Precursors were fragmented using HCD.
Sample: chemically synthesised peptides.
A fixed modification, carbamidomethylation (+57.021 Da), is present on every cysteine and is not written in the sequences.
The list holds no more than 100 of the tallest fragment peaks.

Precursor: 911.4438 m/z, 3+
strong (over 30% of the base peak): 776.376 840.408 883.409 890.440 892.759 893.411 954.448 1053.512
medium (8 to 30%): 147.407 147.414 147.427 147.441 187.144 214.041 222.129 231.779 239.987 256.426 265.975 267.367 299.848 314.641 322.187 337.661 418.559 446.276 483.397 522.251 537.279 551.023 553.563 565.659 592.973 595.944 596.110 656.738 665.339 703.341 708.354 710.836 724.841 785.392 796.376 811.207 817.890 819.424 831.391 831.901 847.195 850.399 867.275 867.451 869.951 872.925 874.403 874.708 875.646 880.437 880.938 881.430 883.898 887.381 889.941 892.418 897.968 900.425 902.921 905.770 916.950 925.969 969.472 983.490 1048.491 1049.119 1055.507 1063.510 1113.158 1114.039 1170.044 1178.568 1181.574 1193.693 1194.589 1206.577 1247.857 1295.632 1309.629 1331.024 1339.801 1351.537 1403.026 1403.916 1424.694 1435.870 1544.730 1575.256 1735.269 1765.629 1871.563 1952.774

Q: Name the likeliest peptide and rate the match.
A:
- LTYQTCDKALTQQQVASMQSQFR | near certain

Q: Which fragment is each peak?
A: y2 (322.187); y4 (537.279); y5 (665.339); y6 (796.376); y7 (883.409); y8 (954.448); y9 (1053.512); y10 (1181.574); y11 (1309.629); y17++ (983.490); y18++ (1063.510); y19++ (1114.039); b10 (1194.589); b11 (1295.632); b13++ (776.376); b14++ (840.408); b15++ (889.941); y12-NH3++ (710.836); b12-H2O++ (703.341); b14-NH3++ (831.901); b15-H2O++ (880.938); b15-NH3++ (881.430); b16-NH3++ (916.950); a2 (187.144); precursor-NH3+++ (905.770); b15++ M+1 (890.440)